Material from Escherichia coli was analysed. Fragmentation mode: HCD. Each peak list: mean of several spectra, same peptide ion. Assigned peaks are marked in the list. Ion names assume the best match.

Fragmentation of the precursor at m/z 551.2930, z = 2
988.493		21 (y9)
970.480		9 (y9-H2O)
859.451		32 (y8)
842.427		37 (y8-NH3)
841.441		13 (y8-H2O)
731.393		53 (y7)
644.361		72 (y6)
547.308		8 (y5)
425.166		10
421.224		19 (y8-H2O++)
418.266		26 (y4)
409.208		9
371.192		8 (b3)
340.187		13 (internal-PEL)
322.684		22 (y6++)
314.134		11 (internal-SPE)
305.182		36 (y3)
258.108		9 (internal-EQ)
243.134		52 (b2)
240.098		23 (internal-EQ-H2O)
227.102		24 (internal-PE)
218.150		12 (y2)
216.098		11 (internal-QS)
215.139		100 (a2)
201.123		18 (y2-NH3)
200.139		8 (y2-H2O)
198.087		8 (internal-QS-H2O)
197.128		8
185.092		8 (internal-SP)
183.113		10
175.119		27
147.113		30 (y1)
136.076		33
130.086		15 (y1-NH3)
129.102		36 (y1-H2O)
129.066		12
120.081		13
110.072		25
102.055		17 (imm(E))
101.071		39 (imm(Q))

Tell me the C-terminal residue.
It is lysine (K).

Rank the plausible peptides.
IEQSPELSAK
Match confidence: 0.99
Not ruled out: none in contention

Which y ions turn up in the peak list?
y1, y2, y3, y4, y5, y6, y7, y8 and y9.